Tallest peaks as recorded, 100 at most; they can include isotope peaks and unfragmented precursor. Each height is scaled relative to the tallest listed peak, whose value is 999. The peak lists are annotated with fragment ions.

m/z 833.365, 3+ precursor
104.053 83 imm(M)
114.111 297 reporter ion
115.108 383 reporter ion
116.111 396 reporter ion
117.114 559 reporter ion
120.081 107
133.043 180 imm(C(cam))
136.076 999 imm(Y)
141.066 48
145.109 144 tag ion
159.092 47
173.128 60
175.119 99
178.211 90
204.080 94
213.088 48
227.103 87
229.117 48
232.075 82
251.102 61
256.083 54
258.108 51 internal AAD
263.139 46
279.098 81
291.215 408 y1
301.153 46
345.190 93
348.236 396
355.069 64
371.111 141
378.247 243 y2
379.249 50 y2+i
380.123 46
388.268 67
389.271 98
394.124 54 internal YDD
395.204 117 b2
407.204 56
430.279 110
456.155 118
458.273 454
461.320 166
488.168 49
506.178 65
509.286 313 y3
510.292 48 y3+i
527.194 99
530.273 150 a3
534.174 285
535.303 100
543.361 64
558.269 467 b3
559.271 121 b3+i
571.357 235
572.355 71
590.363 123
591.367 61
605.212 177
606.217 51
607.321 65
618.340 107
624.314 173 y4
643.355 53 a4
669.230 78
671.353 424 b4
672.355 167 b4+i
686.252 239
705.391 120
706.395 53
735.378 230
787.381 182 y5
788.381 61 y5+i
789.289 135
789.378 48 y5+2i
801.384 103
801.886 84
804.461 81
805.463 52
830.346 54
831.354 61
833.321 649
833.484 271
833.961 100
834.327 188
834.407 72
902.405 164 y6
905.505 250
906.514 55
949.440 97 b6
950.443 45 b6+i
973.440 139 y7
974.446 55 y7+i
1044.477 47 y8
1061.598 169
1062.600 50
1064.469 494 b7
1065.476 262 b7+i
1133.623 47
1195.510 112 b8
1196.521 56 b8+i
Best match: (+144.10)-SYYIYDDMVC(+57.02)AADYDMSK(+144.10) (prob. 0.99)
Modified residues: an iTRAQ 4-plex tag on the N-terminus, carbamidomethylation on C10 and an iTRAQ 4-plex tag on K18
Chemical formula: C104[13C]6H160N22[15N]2O36S3
Explained intensity: 50%
Bond coverage: 14 of 17
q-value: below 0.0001
From protein: Serine protease 40 (Prss40, A6H6T1)
Taxon: Mus musculus
Observed mass: 2497.073 Da

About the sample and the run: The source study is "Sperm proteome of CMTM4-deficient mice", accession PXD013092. The origin of the sample is Mus musculus. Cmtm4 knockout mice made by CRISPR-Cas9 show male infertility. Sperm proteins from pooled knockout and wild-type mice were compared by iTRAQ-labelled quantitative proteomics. Conditions of this sample: material: sperm; itraq mix: Cmtm4 knockout and wild type. The protein sample was treated with trypsin for digestion. Which instrument? Q Exactive.